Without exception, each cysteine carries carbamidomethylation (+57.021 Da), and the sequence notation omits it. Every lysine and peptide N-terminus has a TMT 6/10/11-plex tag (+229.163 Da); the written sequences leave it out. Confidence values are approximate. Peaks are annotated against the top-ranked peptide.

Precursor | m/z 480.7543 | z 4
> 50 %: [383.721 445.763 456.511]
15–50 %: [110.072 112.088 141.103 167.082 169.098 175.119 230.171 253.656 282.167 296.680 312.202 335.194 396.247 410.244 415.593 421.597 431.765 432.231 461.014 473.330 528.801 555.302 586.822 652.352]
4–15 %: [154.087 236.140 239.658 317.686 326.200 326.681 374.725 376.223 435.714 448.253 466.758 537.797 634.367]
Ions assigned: {"y(1)": 175.119, "y(6)++": 335.194, "y(7)++": 383.721, "b(4)++": 326.200, "b(5)++": 374.725, "b(6)++": 410.244, "b(7)++": 445.763, "y(5)-NH3": 555.302, "y(6)-NH3": 652.352, "y(6)-NH3++": 326.681, "y(9)-H3PO4++": 466.758, "y(11)-H3PO4++": 537.797, "b(2)-NH3++": 253.656, "b(3)-NH3++": 282.167, "b(4)-NH3": 634.367, "b(4)-NH3++": 317.686, "b(9)-H3PO4++": 528.801, "internal-AP-CO": 141.103, "internal-AP": 169.098, "immonium H": 110.072, "immonium R-NH3": 112.088, "whole tag": 230.171}
Likeliest peptide: RHGAPAAPS[Phospho]PPPRGSR
Certainty: 0.90
Elemental formula: C76[13C]4H132N28[15N]O24P
Explained intensity: 52%
Cleavages seen: 7 of 15
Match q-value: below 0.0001
From protein: TBC1 domain family member 10B (Tbc1d10b, Q8BHL3)
Location: 14-29
Observed mass: 1918.988 Da

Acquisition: Organism: Mus musculus. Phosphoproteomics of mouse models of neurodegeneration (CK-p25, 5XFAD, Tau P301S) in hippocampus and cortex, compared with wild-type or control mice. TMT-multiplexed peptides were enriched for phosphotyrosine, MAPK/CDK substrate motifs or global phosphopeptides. Recorded for this sample: method: TMT labelled, phosphopeptide enrichment, LC-MS/MS. Proteolysis was carried out with trypsin. Ions fragmented via HCD.